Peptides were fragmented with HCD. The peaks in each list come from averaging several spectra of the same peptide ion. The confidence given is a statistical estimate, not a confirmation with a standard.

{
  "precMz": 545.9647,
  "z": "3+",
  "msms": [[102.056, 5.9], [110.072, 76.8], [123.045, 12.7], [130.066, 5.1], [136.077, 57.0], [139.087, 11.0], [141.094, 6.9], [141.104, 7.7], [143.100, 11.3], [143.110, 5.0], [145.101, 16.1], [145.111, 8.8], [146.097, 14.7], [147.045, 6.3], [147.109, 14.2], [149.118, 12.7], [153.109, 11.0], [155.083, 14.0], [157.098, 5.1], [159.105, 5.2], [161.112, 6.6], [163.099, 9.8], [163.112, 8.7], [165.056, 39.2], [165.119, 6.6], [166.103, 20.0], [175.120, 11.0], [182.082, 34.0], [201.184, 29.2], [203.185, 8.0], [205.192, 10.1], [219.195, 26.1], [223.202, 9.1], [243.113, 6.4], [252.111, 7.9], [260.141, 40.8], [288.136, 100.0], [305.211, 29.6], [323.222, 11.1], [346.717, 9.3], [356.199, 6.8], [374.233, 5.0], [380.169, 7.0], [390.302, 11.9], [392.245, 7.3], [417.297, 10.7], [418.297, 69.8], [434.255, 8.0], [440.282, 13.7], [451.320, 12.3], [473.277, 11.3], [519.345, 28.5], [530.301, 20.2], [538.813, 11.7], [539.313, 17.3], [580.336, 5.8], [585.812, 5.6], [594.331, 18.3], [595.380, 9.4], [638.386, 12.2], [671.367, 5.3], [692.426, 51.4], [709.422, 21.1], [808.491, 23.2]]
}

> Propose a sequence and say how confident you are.
(+304.21)-SFVAVHNQPGLY, 0.99

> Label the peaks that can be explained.
immonium H 110.072, immonium Y 136.077, y1 182.082, tag ion 305.211, int. HNQ 380.169, b1 392.245, b6^2 473.277, b7^2 530.301, b2 539.313, b8-17^2 585.812, b8^2 594.331, b3 638.386, b10^2 671.367, b4 709.422, b5 808.491